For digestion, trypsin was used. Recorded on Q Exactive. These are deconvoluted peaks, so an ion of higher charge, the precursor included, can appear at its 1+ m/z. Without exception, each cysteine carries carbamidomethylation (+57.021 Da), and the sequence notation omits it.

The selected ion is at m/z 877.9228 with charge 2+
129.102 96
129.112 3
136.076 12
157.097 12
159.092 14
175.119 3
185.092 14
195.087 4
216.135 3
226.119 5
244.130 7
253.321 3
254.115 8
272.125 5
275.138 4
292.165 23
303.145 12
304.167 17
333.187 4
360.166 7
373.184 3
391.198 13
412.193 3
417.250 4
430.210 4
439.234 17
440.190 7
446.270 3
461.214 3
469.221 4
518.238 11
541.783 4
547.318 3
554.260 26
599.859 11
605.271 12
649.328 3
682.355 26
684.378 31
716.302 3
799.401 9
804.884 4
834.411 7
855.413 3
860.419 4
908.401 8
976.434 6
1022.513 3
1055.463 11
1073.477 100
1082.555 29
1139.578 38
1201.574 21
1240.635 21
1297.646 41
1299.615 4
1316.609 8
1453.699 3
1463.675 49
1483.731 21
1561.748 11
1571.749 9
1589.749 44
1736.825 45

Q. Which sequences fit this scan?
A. SPSWGTGPSVDHTLGTR (99%)

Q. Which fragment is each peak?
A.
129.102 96 unassigned
129.112 3 imm(R)
136.076 12 unassigned
157.097 12 a(2)
159.092 14 imm(W)
175.119 3 y(1)
185.092 14 b(2)
195.087 4 unassigned
216.135 3 unassigned
226.119 5 unassigned
244.130 7 a(3)
253.321 3 unassigned
254.115 8 b(3)-18
272.125 5 b(3)
275.138 4 unassigned
292.165 23 unassigned
303.145 12 unassigned
304.167 17 unassigned
333.187 4 y(3)
360.166 7 unassigned
373.184 3 unassigned
391.198 13 unassigned
412.193 3 unassigned
417.250 4 unassigned
430.210 4 unassigned
439.234 17 unassigned
440.190 7 b(4)-18
446.270 3 y(4)
461.214 3 unassigned
469.221 4 unassigned
518.238 11 unassigned
541.783 4 y(10)^2+
547.318 3 y(5)
554.260 26 unassigned
599.859 11 unassigned
605.271 12 unassigned
649.328 3 y(13)^2+
682.355 26 unassigned
684.378 31 y(6)
716.302 3 unassigned
799.401 9 y(7)
804.884 4 unassigned
834.411 7 y(16)^2+
855.413 3 unassigned
860.419 4 unassigned
908.401 8 unassigned
976.434 6 unassigned
1022.513 3 unassigned
1055.463 11 unassigned
1073.477 100 unassigned
1082.555 29 y(10)
1139.578 38 y(11)
1201.574 21 unassigned
1240.635 21 y(12)
1297.646 41 y(13)
1299.615 4 unassigned
1316.609 8 unassigned
1453.699 3 unassigned
1463.675 49 unassigned
1483.731 21 y(14)
1561.748 11 unassigned
1571.749 9 unassigned
1589.749 44 unassigned
1736.825 45 unassigned

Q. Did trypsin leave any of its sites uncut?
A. The peptide contains none.

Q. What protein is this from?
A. MAM and LDL-receptor class A domain-containing protein (NEMVEDRAFT_v1g239043, A7RL31), residues 2405 to 2421.

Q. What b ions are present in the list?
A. b2 and b3.

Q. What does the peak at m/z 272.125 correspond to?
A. That's b(3) at m/z 272.125, in other words the first 3 residues (SPS), charge 1+.